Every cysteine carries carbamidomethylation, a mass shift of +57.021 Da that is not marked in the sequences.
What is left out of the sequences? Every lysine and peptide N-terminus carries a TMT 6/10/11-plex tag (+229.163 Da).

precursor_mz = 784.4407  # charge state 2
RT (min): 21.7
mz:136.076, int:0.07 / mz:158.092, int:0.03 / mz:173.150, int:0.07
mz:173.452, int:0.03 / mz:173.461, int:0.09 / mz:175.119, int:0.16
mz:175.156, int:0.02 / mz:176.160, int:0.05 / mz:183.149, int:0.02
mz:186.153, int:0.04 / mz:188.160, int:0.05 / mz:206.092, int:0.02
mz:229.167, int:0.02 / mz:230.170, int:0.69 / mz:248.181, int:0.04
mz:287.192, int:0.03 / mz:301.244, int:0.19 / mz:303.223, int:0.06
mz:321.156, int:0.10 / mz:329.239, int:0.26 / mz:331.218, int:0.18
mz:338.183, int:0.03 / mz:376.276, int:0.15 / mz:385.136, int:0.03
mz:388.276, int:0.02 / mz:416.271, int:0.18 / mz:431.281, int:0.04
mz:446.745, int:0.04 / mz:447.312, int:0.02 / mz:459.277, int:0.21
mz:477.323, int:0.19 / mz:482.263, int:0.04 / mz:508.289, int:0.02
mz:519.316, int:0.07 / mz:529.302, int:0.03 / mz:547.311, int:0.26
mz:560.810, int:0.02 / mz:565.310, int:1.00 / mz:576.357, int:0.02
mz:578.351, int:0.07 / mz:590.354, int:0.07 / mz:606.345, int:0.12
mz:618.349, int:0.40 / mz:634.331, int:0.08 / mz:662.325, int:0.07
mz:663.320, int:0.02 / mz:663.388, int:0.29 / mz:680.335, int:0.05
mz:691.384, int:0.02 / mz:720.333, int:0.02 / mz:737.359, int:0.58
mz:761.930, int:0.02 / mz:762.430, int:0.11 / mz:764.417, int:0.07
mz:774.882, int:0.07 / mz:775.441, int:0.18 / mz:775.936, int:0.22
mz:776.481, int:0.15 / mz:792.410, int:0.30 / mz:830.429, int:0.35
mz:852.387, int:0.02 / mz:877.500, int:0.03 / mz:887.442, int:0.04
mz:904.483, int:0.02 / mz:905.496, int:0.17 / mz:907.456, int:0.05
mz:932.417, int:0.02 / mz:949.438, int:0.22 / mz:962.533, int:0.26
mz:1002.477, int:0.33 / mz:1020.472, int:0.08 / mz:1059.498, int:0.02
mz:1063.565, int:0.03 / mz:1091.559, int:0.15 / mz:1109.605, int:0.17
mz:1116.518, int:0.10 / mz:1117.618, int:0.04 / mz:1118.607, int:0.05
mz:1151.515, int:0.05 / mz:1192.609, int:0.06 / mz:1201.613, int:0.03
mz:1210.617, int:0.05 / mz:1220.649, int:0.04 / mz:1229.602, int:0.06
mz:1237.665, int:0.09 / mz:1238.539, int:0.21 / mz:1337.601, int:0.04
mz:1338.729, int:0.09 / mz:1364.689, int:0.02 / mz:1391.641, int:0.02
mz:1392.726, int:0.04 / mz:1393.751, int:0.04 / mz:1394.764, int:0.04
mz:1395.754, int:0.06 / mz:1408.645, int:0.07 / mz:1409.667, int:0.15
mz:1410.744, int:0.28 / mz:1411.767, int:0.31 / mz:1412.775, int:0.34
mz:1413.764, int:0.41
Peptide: TQFGEIGETK
ID confidence: 99%
Elemental formula: C64[13C]8H116N14[15N]2O22
Monoisotopic mass: 1566.8659 Da
Bonds covered: 7 of 9
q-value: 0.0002
Protein match: Outer dynein arm-docking complex subunit 4 (ODAD4, Q96NG3)
Taxon: Homo sapiens
Stretches of unproven order: G4-E5, G7-E8
Assigned peaks:
230.170  tag ion
792.410  b5
663.388  y4
775.936  p-H2O++ 13C
459.277  b2
477.323  y2
775.441  p-H2O++
331.218  b1
905.496  b6
1109.605  y8
1091.559  b8
376.276  y1
606.345  b3
1237.665  y9
578.351  a3
764.417  a5
303.223  a1
1192.609  b9
431.281  a2
1063.565  a8
877.500  a6

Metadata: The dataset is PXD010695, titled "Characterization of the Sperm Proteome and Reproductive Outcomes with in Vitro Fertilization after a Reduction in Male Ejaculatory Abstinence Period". The material is from Homo sapiens. Sample details: material: sperm from semen; clinical group: normal. Enzyme used for proteolysis: trypsin. Mass spectrometer: Orbitrap Fusion. Fragmentation method: HCD.